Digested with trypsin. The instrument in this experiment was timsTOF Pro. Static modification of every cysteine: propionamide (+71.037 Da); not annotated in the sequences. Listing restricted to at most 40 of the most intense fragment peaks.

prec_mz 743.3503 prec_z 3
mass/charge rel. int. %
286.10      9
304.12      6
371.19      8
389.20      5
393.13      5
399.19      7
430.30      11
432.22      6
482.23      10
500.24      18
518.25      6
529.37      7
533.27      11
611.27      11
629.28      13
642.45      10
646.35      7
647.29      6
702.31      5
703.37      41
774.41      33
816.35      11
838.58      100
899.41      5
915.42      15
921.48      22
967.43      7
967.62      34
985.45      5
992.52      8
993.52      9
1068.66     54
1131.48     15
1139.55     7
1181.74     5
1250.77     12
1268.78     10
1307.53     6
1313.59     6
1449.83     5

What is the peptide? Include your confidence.
ICALDDNVCM(+15.99)AFAGLTADAR, probability 99%

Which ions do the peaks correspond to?
| m/z | ion |
|---|---|
| 703.37 | y7 |
| 774.41 | y8 |
| 921.48 | y9 |
| 915.42 | b8 |
| 533.27 | y5 |
| 816.35 | b7 |
| 993.52 | y10 isotope |
| 992.52 | y10 |
| 1139.55 | y11 |
| 646.35 | y6 |
| 1313.59 | y12 |
| 432.22 | y4 |
| 1307.53 | b11 |
| 702.31 | b6 |
| 393.13 | int. CM(+15.99)A |
Likely also present: ESSLTEPVIVGLLK, 2+, precursor 742.94. Ions: b3 304.12, y4 430.30, b5 518.25, y6 642.45, b6 647.29, y8 838.58, y9 967.62, y10 1068.66, y11 1181.74, y12 1268.78